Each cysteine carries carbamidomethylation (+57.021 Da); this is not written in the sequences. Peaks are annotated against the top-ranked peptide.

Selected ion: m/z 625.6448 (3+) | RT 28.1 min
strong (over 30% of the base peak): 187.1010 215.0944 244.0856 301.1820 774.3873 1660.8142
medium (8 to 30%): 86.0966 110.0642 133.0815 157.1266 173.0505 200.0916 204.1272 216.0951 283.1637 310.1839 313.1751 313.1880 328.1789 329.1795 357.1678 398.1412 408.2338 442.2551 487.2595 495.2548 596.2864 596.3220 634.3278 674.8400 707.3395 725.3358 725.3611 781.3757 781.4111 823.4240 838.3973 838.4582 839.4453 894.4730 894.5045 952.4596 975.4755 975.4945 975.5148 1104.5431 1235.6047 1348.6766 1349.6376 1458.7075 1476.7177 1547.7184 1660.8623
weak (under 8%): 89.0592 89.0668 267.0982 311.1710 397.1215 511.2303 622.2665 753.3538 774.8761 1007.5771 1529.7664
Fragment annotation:
y2: 310.1839
y4: 495.2548
y6: 725.3358
y8: 975.4945
y9: 1104.5431
y11: 1348.6766
y11 2+: 674.8400
y12: 1476.7177
y13 2+: 774.3873
y14: 1660.8142
y6-H2O: 707.3395
y12-H2O: 1458.7075
y13-H2O: 1529.7664
b14-NH3 2+: 774.8761
int(LAQ): 313.1880
imm(L/I): 86.0966
Best candidate: DVLAQLMEHLETGQYK, 0.99
Molecular formula: C82H131N21O27S
Calculated mass: 1873.9244 Da
Error: -6.3 ppm
Bond coverage: 9 of 15
Precursor neutral mass: 1873.913 Da
Order taken from the database: D1-V2, L6-M7, H9-L10, E11-T12, G13-Q14, Y15-K16

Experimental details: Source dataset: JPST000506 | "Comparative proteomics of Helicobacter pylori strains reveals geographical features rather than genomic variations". Sample conditions: organism: Helicobacter pylori. Protease used: trypsin.